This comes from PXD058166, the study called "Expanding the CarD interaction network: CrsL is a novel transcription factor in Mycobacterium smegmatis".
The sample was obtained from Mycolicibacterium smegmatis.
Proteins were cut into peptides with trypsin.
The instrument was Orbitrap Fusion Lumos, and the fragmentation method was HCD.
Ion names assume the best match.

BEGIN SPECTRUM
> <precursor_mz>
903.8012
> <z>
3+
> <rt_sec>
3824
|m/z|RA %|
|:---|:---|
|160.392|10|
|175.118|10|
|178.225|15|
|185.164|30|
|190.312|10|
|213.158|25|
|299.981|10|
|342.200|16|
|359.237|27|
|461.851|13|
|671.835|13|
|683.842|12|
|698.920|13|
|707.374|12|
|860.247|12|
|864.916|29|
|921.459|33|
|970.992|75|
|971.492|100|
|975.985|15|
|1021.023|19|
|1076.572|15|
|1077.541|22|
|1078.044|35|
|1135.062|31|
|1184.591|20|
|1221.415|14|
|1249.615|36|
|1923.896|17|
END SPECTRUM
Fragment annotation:
mz,ion
175.118,y(1)
359.237,y(3)
864.916,y(15)++
921.459,y(16)++
970.992,y(17)++
1077.541,y(19)++
1135.062,y(20)++
1184.591,y(21)++
213.158,b(2)
342.200,b(3)
185.164,a(2)
971.492,y(17)++ iso1
1078.044,y(19)++ iso1
Peptide matches:
* VLEVDNVVIC(cam)AGQEPVRDLEDALR (fairly confident, 90%)
Mods: carbamidomethylation on C10; Molecular formula: C115H193N33O40S; Source protein: 2,4-dienoyl-coA reductase (MSMEG_5124, A0R2I2); Observed mass: 2708.382 Da; Order not fixed by the main ion series: V1-L2, N6-V7, C10-D21, A22-L23